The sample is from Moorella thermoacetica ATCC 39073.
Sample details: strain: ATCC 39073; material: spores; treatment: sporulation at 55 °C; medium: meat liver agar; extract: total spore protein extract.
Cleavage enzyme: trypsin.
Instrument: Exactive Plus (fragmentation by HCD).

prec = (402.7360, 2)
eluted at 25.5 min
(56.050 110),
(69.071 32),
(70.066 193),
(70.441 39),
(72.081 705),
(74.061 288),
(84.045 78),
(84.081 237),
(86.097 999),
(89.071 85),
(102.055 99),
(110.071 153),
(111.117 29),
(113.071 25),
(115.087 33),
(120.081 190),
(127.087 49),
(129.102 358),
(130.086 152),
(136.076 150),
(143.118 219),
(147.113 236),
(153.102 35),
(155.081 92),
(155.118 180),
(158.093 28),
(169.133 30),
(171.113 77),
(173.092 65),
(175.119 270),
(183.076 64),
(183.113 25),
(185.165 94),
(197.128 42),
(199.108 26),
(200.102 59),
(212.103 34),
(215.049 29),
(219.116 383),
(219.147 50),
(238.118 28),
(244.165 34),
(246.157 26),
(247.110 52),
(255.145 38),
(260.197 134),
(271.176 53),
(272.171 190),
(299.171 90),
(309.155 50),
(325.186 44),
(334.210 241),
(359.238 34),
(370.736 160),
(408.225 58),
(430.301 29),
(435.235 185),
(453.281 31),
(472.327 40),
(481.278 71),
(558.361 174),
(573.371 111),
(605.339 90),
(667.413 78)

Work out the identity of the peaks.
147.113 (y(1)) | 260.197 (y(2)) | 430.301 (y(4)) | 558.361 (y(6)) | 247.110 (b(2)) | 129.102 (y(1)-H2O) | 130.086 (y(1)-NH3) | 183.113 (b(2)-CH4SO) | 481.278 (b(6)-CH4SO) | 219.116 (a(2)) | 370.736 (parent-CH4SO^2) | 200.102 (internal GAA) | 299.171 (internal VGAA) | 72.081 (Imm-V) | 84.081 (Imm-K-NH3) | 86.097 (Imm-L/I)

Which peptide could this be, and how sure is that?
- M[Oxidation]VGAAVLK 0.90
- VM[Oxidation]ANLLK 0.10
More than one peptide fits the precursor and some of the fragments.

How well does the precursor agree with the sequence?
Referenced to the computed m/z of 402.7360, the error is -0.1 ppm.

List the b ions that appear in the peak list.
b2.

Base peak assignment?
That's Imm-L/I at m/z 86.097, in other words the immonium ion of leucine or isoleucine.

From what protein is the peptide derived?
CoA enzyme activase (Moth_1005, Q2RJR9), residues 24 to 31.